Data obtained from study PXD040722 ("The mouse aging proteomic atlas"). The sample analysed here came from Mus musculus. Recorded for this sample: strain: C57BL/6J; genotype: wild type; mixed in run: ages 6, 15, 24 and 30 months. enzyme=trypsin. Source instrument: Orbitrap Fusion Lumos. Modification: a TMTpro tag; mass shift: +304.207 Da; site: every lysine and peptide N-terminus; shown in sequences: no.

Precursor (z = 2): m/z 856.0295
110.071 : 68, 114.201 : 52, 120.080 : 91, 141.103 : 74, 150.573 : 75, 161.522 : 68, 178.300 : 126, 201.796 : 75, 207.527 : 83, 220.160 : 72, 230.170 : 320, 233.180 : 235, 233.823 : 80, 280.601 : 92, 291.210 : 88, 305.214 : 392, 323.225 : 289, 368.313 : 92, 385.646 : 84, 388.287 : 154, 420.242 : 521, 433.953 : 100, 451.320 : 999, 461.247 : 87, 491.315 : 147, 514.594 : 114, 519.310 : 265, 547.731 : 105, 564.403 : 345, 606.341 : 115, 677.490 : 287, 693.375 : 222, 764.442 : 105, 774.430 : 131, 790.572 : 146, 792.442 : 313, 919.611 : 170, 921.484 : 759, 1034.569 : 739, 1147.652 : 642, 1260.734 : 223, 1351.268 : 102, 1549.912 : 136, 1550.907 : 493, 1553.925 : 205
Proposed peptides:
- DVSSVELLLK (prob. 99%)
Formula: C65[13C]14H137N13[15N]4O23
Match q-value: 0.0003
Protein match: Spectrin beta chain, erythrocytic (Sptb, P15508)
Residues: 1925-1934
Species: Mus musculus
Residues whose order the peaks leave open: none
Peak labels: 305.214: tag ion; 420.242: b1; 451.320: y1; 491.315: a2; 519.310: b2; 564.403: y2; 606.341: b3; 677.490: y3; 693.375: b4; 764.442: a5; 774.430: b5-H2O; 790.572: y4; 792.442: b5; 919.611: y5; 921.484: b6; 1034.569: b7; 1147.652: b8; 1260.734: b9